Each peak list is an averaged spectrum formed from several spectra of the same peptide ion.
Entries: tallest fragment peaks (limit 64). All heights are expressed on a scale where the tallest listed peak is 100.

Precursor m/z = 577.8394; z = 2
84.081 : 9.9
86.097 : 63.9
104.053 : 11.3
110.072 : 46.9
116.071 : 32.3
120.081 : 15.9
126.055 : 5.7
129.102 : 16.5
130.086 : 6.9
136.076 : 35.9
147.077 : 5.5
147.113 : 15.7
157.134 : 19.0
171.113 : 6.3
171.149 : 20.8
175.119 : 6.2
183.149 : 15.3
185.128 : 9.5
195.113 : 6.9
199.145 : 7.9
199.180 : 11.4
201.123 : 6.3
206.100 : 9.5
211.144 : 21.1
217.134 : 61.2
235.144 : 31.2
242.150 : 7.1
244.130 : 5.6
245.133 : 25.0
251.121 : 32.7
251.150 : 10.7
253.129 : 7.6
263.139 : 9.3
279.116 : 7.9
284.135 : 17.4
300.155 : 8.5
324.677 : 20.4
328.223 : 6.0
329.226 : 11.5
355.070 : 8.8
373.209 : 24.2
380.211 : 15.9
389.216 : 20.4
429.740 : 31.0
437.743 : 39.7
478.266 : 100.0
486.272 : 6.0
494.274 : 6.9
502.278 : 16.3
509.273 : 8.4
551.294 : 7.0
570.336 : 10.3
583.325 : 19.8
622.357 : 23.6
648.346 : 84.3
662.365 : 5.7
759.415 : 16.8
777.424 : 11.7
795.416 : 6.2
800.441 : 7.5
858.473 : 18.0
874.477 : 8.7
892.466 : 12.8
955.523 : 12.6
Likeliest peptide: IGAIMVPINAR, good
Modified residues: none
Chemical formula: C51H91N15O13S
Monoisotopic mass: 1153.6641 Da
Bond coverage: 6 of 10
From protein: Crotonobetaine/carnitine--CoA ligase (caiC, P31552)
Residues: 85-95
Organism: Escherichia coli
Annotation: imm L/I at 86.097 | imm M at 104.053 | b2 at 171.113 | y1 at 175.119 | b3 at 242.150 | b5 at 486.272 | y5 at 570.336 | y7 at 800.441

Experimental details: organism=Escherichia coli. Fragmentation was carried out by HCD.